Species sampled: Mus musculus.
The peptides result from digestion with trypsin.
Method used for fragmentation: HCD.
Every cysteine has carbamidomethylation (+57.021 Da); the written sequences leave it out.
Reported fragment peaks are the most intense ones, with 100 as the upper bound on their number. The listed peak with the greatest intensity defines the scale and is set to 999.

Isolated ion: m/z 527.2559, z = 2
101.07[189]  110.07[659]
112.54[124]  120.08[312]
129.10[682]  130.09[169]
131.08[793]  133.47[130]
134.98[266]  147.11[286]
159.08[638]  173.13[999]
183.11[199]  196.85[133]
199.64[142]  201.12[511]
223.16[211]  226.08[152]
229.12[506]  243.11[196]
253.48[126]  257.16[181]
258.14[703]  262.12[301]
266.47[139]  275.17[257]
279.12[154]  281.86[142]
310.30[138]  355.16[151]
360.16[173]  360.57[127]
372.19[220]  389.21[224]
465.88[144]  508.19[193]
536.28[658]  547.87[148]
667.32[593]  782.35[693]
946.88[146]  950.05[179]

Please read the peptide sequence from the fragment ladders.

The neutral mass is 1052.497 Da for the 2+ precursor at m/z 527.2559.

The y series is read from the C-terminus and starts from water plus a proton (19.018):
y1 147.11: +128.09 = K
y2 275.17: +128.06 = Q
y3 389.21: +114.04 = N
y4 536.28: +147.07 = F
y5 667.32: +131.04 = M
y6 782.35: +115.03 = D
Step from the final y ion to the whole peptide (MH+): 271.15 = a gap, left open

Sequence with mass gaps: [271.15]DMFNQK.

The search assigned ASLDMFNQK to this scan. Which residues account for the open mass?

ASL accounts for the 271.15 gap (calc. 271.153).
The whole peptide comes to 1052.496 Da, against 1052.497 measured.

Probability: 99%
Peak assignments:
101.07: imm Q
120.08: imm F
129.10: y1-H2O
130.09: y1-NH3
131.08: a2
147.11: y1
159.08: b2
173.13: SL-CO internal
183.11: SL-H2O internal
201.12: SL internal
229.12: LD internal
243.11: NQ internal
257.16: y2-H2O
258.14: y2-NH3
262.12: FN internal
275.17: y2
279.12: MF internal
360.16: LDM internal
372.19: y3-NH3
389.21: y3
508.19: DMFN internal
536.28: y4
667.32: y5
782.35: y6